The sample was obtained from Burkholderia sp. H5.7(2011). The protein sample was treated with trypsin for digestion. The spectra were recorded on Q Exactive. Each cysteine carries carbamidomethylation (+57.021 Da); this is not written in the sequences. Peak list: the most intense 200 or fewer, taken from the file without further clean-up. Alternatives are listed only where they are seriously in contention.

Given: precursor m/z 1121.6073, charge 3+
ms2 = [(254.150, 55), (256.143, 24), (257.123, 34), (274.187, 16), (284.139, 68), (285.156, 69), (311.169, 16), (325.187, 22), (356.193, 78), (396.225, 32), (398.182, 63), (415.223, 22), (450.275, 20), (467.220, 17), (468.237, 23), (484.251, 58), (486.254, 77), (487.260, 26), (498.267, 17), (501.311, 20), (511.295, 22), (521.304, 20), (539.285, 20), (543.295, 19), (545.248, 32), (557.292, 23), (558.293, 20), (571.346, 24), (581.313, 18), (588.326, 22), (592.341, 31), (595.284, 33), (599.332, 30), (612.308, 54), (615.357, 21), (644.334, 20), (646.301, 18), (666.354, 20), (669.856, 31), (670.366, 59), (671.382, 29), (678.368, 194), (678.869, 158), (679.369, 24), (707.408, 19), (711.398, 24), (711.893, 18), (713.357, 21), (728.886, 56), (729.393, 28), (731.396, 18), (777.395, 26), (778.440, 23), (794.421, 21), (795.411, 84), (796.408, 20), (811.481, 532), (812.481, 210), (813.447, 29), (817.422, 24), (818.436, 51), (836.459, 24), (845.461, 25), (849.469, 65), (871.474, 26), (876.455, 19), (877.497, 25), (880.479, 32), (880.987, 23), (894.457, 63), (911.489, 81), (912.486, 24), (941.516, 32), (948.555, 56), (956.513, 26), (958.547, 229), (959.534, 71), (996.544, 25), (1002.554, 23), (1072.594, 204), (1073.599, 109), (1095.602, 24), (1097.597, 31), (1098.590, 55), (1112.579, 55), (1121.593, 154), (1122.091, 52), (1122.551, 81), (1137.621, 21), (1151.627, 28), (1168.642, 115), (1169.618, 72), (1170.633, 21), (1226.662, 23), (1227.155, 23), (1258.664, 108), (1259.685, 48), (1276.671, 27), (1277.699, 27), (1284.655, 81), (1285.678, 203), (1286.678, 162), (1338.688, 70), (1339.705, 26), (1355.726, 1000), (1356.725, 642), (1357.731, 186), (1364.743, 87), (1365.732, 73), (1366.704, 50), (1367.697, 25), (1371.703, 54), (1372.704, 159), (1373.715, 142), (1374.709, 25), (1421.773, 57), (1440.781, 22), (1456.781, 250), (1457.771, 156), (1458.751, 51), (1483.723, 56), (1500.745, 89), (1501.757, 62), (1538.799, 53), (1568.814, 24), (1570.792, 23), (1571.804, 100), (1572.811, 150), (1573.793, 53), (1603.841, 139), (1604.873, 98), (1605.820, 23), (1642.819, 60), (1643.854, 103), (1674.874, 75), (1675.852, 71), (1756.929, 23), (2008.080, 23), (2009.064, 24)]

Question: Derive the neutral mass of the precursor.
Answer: Take the m/z, subtract 1.00728, multiply what remains by 3, and you get 3361.800 Da.

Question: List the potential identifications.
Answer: NLGAQQTVVKEPVGPVAAFTPWNFPVNQVVR - 99%

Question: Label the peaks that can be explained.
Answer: 274.187 y2, 501.311 y4, 615.357 y5, 811.481 y7, 958.547 y8, 1072.594 y9, 1258.664 y10, 1355.726 y11, 678.368 y11(2+), 1456.781 y12, 728.886 y12(2+), 1603.841 y13, 1674.874 y14, 1226.662 y22(2+), 285.156 b3, 356.193 b4, 484.251 b5, 612.308 b6, 713.357 b7, 911.489 b9, 1168.642 b11, 1364.743 b13, 1421.773 b14, 711.398 b14(2+), 880.479 b18(2+), 2008.080 b20, 1276.671 b24(2+), 941.516 y8-NH3, 1338.688 y11-NH3, 669.856 y11-NH3(2+), 467.220 b5-NH3, 595.284 b6-NH3, 794.421 b8-H2O, 795.411 b8-NH3, 894.457 b9-NH3, 511.295 b10-H2O(2+), 1151.627 b11-NH3, 836.459 b17-NH3(2+), 871.474 b18-H2O(2+), 1137.621 b22-NH3(2+), 254.150 int(PVG), 256.143 int(PW-CO), 257.123 int(QQ), 284.139 int(PW), 311.169 int(PVN), 325.187 int(GPVA), 398.182 int(PWN), 521.304 int(PVGPVA), 545.248 int(PWNF), 678.869 y11(2+) isotope, 679.369 y11(2+) 2nd isotope, 711.893 b14(2+) isotope, 729.393 y12(2+) isotope, 796.408 b8-NH3 isotope, 812.481 y7 isotope, 880.987 b18(2+) isotope, 912.486 b9 isotope, 1073.599 y9 isotope, 1227.155 y22(2+) isotope, 1356.725 y11 isotope, 1357.731 y11 2nd isotope
Apparently also in the isolation window: ATEIALAAQSPADALSAANLWR [z=2] - 486.254 b5, 588.326 y4, 1371.703 y13, 1570.792 y15